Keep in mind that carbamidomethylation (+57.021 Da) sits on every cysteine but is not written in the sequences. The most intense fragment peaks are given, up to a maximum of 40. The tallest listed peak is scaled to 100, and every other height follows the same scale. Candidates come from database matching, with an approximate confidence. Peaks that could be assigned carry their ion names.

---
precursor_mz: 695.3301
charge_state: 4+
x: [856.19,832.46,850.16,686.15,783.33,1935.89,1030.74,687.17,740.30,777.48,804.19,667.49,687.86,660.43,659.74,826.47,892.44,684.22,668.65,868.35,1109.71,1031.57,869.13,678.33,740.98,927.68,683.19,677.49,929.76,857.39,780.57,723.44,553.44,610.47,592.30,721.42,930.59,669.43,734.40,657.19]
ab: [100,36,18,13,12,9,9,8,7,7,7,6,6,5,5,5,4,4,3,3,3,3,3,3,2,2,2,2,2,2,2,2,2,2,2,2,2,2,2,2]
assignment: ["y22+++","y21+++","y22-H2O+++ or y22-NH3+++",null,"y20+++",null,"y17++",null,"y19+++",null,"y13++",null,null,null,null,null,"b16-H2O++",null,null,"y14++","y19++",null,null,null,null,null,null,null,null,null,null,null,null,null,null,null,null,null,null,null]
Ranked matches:
* NVAFEGTPNLEGFYDFNSKDETKR, very likely, 90%
Modifications: none
Formula: C123H180N32O42
Calculated monoisotopic mass: 2777.2933 Da
Precursor error: -0.7 ppm
Matched intensity: 64%
Cleavages seen: 7 of 23
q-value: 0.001
Neutral mass: 2777.291 Da
Order not fixed by the main ion series: N1-V2, G6-T7, P8-L10, G12-R24

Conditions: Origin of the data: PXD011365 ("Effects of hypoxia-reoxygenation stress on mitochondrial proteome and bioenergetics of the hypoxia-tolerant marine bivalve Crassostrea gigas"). The sample was obtained from Magallana gigas. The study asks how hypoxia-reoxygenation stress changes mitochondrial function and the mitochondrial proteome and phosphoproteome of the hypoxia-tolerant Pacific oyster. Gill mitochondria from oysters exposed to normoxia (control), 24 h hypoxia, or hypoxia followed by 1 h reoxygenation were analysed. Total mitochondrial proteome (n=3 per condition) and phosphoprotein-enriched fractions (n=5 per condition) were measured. Conditions of this sample: material: gill mitochondria; extract: phosphoprotein-enriched mitochondrial proteins. Digest: trypsin. Fragment masses are of low resolution, good to about 0.5 m/z.